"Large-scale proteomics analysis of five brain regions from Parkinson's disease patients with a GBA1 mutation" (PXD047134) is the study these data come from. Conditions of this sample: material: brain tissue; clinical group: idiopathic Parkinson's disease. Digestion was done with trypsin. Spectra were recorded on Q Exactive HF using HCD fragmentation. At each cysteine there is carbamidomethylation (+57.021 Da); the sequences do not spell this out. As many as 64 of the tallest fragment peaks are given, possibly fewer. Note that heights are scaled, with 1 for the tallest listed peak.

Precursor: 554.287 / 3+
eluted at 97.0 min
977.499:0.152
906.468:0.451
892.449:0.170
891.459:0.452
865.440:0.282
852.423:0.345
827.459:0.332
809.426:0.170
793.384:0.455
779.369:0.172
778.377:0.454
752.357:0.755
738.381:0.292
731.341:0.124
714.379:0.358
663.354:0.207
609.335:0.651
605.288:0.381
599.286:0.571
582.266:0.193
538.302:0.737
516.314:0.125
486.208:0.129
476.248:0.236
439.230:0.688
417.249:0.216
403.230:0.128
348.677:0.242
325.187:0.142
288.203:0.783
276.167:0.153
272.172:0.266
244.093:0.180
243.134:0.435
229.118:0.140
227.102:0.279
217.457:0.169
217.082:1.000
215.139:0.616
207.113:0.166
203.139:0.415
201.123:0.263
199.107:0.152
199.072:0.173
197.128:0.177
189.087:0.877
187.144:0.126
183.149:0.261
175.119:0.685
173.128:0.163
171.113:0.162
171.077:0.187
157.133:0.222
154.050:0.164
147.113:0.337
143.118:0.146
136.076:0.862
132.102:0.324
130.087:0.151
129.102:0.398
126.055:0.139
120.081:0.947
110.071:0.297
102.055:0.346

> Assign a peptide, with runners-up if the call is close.
1) QGHYLPLNEAVYTR | 0.99

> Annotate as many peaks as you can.
102.055 = immonium E | 110.071 = immonium H | 136.076 = immonium Y | 175.119 = y1 | 276.167 = y2 | 325.187 = int PLN | 348.677 = b6 2+ | 439.230 = y3 | 486.208 = b4 | 538.302 = y4 | 582.266 = b5-NH3 | 599.286 = b5 | 609.335 = y5 | 738.381 = y6 | 809.426 = b7 | 852.423 = y7
Probable second peptide in the scan: SELDM(+15.99)LDIR, charge 2, m/z 554.27; its peaks: 217.082 = b2 | 288.203 = y2 | 403.230 = y3 | 516.314 = y4 | 663.354 = y5 | 778.377 = y6 | 891.459 = y7